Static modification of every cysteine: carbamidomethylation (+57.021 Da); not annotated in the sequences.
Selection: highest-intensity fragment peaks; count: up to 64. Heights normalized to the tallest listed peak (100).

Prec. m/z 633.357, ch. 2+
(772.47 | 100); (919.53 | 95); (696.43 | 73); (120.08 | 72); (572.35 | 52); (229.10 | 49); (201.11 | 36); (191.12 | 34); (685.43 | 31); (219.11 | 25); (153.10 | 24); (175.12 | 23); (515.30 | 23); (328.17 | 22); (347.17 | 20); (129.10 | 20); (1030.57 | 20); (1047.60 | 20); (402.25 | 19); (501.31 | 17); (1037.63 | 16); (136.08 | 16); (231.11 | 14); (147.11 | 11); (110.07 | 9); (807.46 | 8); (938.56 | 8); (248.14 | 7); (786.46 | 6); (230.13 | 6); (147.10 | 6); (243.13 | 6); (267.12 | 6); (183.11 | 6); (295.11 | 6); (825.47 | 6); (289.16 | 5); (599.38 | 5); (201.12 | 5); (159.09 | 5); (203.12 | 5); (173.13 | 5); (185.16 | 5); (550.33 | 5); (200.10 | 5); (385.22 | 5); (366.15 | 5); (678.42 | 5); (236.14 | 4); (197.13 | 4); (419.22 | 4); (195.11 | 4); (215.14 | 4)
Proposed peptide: FAQFSLAVINR
Probability: 90%
PTMs: none; Molecular formula: C59H92N16O15; Monoisotopic mass: 1264.6928 Da; Intensity explained: 59%; Neutral mass: 1264.699 Da
Peak labels: 772.47 = y7, 919.53 = y8, 120.08 = imm F, 572.35 = y5, 191.12 = a2, 685.43 = y6, 219.11 = b2, 175.12 = y1, 515.30 = y9-18^2+, 347.17 = b3, 1030.57 = y9-17, 1047.60 = y9, 402.25 = y3, 501.31 = y4, 183.11 = int. SL-18, 289.16 = y2, 201.12 = int. SL, 173.13 = int. SL-28, 200.10 = int. AQ, 385.22 = y3-17

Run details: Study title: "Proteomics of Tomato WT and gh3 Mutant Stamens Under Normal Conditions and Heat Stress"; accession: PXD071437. The sample comes from Solanum lycopersicum. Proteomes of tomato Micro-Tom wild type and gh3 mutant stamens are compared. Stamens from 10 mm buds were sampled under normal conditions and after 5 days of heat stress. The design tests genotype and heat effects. Sample details: strain: Micro-Tom; material: stamens from 10 mm floral buds. Protein cleavage by trypsin. The instrument was Q Exactive.